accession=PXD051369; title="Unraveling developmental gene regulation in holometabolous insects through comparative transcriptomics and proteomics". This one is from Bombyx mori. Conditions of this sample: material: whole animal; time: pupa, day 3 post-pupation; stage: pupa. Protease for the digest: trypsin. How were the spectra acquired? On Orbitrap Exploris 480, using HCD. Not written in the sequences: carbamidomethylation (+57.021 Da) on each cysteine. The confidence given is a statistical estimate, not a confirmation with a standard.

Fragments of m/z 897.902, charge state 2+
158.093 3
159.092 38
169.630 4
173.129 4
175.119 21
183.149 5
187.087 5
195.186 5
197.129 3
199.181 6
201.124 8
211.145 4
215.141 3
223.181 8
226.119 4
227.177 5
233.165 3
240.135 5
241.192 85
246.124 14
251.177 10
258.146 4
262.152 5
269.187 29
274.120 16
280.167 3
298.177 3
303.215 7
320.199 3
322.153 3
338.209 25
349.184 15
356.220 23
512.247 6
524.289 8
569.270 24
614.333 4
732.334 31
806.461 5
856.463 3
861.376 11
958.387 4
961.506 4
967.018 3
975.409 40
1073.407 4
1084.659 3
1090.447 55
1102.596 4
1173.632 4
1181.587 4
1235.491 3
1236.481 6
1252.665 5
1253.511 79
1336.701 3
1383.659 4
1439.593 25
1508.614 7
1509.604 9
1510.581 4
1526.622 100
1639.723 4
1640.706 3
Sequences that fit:
1. [Acetyl]-LISWYDNEYGYSSR, probability 65%
2. none of these, probability 35%
Neutral mass: 1793.789 Da
Peaks accounted for:
y1-NH3	158.093
immonium W	159.092
int IS-CO	173.129
y1	175.119
int IS	201.124
a2	241.192
int SW-CO	246.124
b2-H2O	251.177
y2	262.152
b2	269.187
int SW	274.120
b3-H2O	338.209
y3	349.184
b3	356.220
y4	512.247
b4-H2O	524.289
y5	569.270
y6	732.334
y7	861.376
y8-NH3	958.387
y9	1090.447
y10-H2O	1235.491
y10-NH3	1236.481
y10	1253.511
y11	1439.593
y12-H2O	1508.614
y12-NH3	1509.604
y12	1526.622